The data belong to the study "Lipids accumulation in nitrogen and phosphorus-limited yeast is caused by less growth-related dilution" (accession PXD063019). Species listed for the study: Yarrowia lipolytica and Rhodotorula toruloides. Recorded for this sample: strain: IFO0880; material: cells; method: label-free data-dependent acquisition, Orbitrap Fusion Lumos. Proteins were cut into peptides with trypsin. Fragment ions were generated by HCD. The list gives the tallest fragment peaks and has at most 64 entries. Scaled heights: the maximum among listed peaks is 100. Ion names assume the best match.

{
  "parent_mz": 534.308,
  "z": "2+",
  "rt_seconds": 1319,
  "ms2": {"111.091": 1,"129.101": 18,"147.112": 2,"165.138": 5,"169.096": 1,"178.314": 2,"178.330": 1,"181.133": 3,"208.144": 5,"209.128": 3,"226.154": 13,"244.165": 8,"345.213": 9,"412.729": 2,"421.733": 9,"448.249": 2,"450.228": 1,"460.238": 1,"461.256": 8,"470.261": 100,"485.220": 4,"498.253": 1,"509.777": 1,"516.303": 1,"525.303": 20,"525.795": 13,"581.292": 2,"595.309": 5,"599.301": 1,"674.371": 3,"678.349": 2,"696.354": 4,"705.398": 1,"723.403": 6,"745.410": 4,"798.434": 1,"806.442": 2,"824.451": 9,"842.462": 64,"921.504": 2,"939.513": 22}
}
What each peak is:
y1-H2O: 129.101
y1: 147.112
int(PA): 169.096
b2-H2O: 208.144
b2-NH3: 209.128
b2: 226.154
y2: 244.165
y3: 345.213
b8++: 412.729
y8++: 421.733
y4: 460.238
b9++: 461.256
y9++: 470.261
int(PATID): 498.253
parent-H2O++: 525.303
parent-NH3++: 525.795
int(PPATID): 595.309
int(PATIDT): 599.301
y6: 674.371
b7-H2O: 705.398
b7: 723.403
y7: 745.410
b8-H2O: 806.442
b8: 824.451
y8: 842.462
b9: 921.504
y9: 939.513
Top candidate: KPPATIDTPK (confidence 99%)
PTMs: none
Backbone bonds with an ion: 8 of 9
Order not fixed by the main ion series: T5-I6